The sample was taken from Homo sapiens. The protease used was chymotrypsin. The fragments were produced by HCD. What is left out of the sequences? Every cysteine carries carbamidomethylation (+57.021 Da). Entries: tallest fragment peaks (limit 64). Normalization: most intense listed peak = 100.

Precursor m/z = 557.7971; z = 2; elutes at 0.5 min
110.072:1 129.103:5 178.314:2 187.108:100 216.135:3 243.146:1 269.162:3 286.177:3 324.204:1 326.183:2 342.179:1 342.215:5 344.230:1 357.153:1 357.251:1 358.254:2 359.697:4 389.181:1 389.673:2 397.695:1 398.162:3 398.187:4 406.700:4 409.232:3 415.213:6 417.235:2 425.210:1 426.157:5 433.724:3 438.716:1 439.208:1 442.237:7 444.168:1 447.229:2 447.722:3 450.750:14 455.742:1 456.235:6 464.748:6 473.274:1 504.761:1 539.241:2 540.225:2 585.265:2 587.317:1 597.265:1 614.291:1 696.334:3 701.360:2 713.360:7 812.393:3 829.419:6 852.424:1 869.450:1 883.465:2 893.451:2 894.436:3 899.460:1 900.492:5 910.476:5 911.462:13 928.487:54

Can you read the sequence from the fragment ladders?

Precursor (2+) at m/z 557.7971: neutral mass 1113.580 Da.

y-ion series, C-terminus onward, starting at 19.018 (water plus a proton):
y2 187.108: +168.090 = a gap that may be A + P (this step gives no order)
y3 286.177: +99.069 = V
y 899.460: +613.283 = an unassigned stretch
Gap between the last y ion and the whole peptide (MH+): 215.13 = a gap that may be K + S (this step gives no order)

b series from the N-terminal end, starting value H+ (1.007):
b2 216.135: +215.128 = a gap that may be K + S (this step gives no order)
b3 344.230: +128.095 = K
b4 473.274: +129.044 = E
b5 587.317: +114.043 = N
b6 701.360: +114.043 = N
b7 829.419: +128.059 = Q
b8 928.487: +99.068 = V
From the last b ion up to MH+ less water: 168.09 = a gap that may be A + P (this step gives no order)

Putting the steps together: [215.128]KENNQV[168.090]. This is not a full sequence.

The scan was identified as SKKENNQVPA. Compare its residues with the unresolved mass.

- SK: calculated 215.127, observed 215.128
- PA: calculated 168.090, observed 168.090
Total: 1113.578 Da calculated, 1113.580 Da from the precursor.

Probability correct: 99%
Interpreted peaks:
187.11	y2+
216.14	b2+
286.18	y3+
342.18	b6-H2O++
344.23	b3+
357.15	int. NNQ
406.70	b7-NH3++
415.21	b7++
455.74	b8-H2O++
456.24	b8-NH3++
464.75	b8++
473.27	b4+
504.76	b9-NH3++
587.32	b5+
701.36	b6+
812.39	b7-NH3+
829.42	b7+
899.46	y8+
900.49	a8+
910.48	b8-H2O+
911.46	b8-NH3+
928.49	b8+